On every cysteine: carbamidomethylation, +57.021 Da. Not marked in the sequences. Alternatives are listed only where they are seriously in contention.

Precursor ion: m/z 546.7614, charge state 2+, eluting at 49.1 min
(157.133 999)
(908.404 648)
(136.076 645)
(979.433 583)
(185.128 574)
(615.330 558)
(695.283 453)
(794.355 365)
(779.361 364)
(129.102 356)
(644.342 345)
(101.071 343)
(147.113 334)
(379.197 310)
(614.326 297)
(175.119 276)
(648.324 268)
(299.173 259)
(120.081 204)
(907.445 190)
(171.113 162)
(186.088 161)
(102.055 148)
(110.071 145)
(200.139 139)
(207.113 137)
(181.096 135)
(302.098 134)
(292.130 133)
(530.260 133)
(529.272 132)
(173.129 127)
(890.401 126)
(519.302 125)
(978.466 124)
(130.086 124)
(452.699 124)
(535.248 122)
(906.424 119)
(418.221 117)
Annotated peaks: 147.113 [y1], 535.248 [y5], 695.283 [y6], 794.355 [y7], 979.433 [y9], 171.113 [b2], 299.173 [b3], 129.102 [y1-H2O], 130.086 [y1-NH3], 452.699 [y8-H2O²⁺], 101.071 [Imm-Q]
Peptide: IGQVCADAMK, probability 99%
PTMs: only the fixed ones
Precursor mass error: -1.9 ppm
Cleavages seen: 6 of 9
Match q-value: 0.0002
Measured neutral mass: 1091.508 Da

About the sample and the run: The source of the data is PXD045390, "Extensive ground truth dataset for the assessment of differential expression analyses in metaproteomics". For digestion, trypsin was used. Run on Orbitrap Exploris 480, fragmented with HCD.